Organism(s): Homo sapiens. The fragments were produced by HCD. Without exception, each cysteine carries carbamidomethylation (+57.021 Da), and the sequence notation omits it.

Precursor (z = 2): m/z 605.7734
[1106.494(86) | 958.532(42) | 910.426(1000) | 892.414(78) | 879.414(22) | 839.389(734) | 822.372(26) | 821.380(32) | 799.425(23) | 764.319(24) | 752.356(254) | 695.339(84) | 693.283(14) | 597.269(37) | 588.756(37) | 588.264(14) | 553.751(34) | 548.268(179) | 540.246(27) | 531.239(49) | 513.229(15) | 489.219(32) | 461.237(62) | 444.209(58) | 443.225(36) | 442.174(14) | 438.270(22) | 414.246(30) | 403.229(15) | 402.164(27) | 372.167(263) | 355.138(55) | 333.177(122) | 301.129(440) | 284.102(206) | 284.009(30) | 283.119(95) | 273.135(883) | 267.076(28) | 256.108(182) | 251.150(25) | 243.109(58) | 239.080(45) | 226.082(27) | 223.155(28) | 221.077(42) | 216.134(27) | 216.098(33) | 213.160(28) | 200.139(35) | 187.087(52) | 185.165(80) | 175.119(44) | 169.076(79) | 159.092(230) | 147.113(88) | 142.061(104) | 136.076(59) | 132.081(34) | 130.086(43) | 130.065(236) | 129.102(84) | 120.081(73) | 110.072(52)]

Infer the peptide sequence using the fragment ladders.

Given a precursor m/z of 605.7734 and a charge of 2+, the neutral mass equals 1209.532 Da.

For the y series, read from the C-terminus and start from water plus a proton (19.018):
y1 147.113: +128.095 = K
y? 333.177: +186.064 = possibly W, or A + D, or E + G
y? 461.237: +128.060 = Q
y? 548.268: +87.031 = S
y? 695.339: +147.071 = F
y? 752.356: +57.017 = G
y? 839.389: +87.033 = S
y? 910.426: +71.037 = A
Intact peptide (MH+) less the final y ion: 300.11 = possibly H + Y, or N + W

From the N-terminus, the b series, with one proton (1.007) as its origin:
b2 301.129: +300.122 = possibly H + Y, or N + W
b3 372.167: +71.038 = A

Combined: <gap 300.122>ASGFSQ<gap 186.064>K. These steps give only the mass of each gap.

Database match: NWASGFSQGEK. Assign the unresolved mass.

NW weighs 300.122, for the gap of 300.122.
GE weighs 186.064, for the gap of 186.064.
Whole peptide: calculated 1209.541 Da, measured 1209.532.

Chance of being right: 90%
Fragment annotation:
| m/z | ion |
|---|---|
| 120.081 | imm. F |
| 129.102 | y1-H2O |
| 130.086 | y1-NH3 |
| 147.113 | y1 |
| 159.092 | imm. W |
| 216.098 | int(SQ) |
| 273.135 | a2 |
| 283.119 | b2-H2O |
| 284.102 | b2-NH3 |
| 301.129 | b2 |
| 333.177 | y3 |
| 355.138 | b3-NH3 |
| 372.167 | b3 |
| 402.164 | int(SQGE) |
| 442.174 | b4-NH3 |
| 443.225 | y4-H2O |
| 444.209 | y4-NH3 |
| 461.237 | y4 |
| 531.239 | y5-NH3 |
| 540.246 | y10-NH3++ |
| 548.268 | y5 |
| 597.269 | prec-NH3++ |
| 695.339 | y6 |
| 752.356 | y7 |
| 821.380 | y8-H2O |
| 839.389 | y8 |
| 892.414 | y9-H2O |
| 910.426 | y9 |